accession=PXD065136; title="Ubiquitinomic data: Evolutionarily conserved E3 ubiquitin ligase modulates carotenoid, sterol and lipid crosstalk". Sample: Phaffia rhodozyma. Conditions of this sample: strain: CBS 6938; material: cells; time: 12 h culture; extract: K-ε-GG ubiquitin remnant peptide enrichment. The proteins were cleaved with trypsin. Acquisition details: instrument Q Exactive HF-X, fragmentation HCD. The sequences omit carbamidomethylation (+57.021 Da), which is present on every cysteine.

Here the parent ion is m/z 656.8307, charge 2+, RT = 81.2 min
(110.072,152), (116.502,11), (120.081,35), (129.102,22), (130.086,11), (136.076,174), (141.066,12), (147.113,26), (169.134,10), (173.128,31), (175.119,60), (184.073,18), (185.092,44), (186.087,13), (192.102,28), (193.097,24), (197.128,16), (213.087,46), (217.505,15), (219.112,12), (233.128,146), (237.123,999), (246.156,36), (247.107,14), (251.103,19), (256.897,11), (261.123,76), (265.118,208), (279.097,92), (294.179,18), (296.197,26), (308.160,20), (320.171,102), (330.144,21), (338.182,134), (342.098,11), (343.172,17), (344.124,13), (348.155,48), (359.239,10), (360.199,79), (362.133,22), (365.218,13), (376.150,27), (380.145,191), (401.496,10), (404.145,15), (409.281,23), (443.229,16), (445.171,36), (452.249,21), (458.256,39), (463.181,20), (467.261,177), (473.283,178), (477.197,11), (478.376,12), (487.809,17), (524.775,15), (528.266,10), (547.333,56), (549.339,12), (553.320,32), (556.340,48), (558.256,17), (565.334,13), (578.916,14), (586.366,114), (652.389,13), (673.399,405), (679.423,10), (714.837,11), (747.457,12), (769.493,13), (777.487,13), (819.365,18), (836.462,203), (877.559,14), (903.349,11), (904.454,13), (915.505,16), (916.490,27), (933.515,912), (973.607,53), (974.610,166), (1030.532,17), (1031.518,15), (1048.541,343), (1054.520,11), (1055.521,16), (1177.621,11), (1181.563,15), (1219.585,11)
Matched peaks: 175.12 y1, 246.16 y2, 360.20 y3, 473.28 y4, 586.37 y5, 673.40 y6, 836.46 y7, 933.52 y8, 467.26 y8^2, 1048.54 y9, 524.78 y9^2, 265.12 b2, 380.15 b3, 477.20 b4, 343.17 y3-NH3, 915.51 y8-H2O, 916.49 y8-NH3, 458.26 y8-H2O^2, 1030.53 y9-H2O, 1031.52 y9-NH3, 247.11 b2-H2O, 362.13 b3-H2O, 237.12 a2, 185.09 int. DP-CO, 213.09 int. DP, 233.13 int. PY-CO, 251.10 int. YS, 261.12 int. PY, 279.10 int. YD, 330.14 int. PYS-H2O, 348.16 int. PYS, 376.15 int. YDP, 463.18 int. DPYS, 136.08 imm Y
Rank 1: TYDPYSILNAR [secure]
Chemical formula: C59H89N15O19
Monoisotopic mass: 1311.6459 Da
Mass error: +0.7 ppm
Matched intensity: 76%
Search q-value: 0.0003
Protein match: KRR1 small subunit processome component (A0A0F7SJ20)
Protein positions: 107-117
Species: Phaffia rhodozyma
Neutral mass: 1311.647 Da
Order taken from the database: T1-Y2
Probably mixed in: GGAGSGGGSCYGCGQVGHLAR (3+, m/z 655.62): 186.09 b3, 359.24 y3, 553.32 y5, 652.39 y6, 1054.52 y10